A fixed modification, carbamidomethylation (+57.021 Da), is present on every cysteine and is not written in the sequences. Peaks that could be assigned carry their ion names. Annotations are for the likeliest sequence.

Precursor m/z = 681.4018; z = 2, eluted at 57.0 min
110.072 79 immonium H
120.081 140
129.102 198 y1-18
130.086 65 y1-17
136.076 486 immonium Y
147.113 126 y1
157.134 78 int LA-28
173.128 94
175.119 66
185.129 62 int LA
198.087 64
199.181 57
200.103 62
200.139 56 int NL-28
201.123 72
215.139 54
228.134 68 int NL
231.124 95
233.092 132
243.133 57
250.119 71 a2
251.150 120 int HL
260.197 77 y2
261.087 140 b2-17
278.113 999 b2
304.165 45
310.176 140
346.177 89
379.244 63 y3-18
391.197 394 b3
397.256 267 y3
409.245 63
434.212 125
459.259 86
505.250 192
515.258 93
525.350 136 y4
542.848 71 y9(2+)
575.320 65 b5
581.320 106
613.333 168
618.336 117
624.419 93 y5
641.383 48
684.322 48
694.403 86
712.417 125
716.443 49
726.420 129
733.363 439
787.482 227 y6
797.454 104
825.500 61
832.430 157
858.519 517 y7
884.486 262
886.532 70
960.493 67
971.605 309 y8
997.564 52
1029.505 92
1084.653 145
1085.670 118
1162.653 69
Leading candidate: YNLLAYVKHLK
Confidence: confident, 99%
Modified residues: none; Chemical formula: C66H104N16O15; Theoretical neutral mass: 1360.7867 Da; Mass error: +1.7 ppm; Bond coverage: 9 of 10; Protein: Interferon-induced protein with tetratricopeptide repeats 5 (IFIT5, Q13325); Residues whose order the peaks leave open: Y1-N2

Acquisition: The sample was sourced from Homo sapiens. Ion dissociation was performed by HCD.